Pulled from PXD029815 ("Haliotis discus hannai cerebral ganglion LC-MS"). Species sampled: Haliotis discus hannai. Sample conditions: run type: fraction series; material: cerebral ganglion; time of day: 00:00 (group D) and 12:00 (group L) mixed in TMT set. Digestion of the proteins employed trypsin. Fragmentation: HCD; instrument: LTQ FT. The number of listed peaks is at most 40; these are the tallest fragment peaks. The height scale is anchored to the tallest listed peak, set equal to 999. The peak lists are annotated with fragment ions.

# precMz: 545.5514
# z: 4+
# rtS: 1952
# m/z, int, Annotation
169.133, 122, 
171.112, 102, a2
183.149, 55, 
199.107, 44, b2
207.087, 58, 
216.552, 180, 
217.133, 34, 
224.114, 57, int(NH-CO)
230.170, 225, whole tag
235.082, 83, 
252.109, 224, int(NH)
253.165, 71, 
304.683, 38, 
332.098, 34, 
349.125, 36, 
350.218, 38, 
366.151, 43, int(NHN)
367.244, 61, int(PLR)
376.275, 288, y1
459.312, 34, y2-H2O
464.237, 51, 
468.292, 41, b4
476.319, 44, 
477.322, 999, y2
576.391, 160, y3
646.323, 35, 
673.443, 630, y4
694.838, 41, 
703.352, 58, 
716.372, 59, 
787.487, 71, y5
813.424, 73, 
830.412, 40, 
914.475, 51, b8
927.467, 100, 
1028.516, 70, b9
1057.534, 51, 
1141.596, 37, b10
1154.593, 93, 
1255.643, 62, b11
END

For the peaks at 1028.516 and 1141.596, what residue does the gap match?
Gap: 113.080 | Match: leucine or isoleucine (L/I) | Residue mass: 113.084

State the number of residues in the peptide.
17 residues.

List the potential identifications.
TPLRPFSDNINHNPVTK[+229.1629]
Estimated confidence: very strong, 99%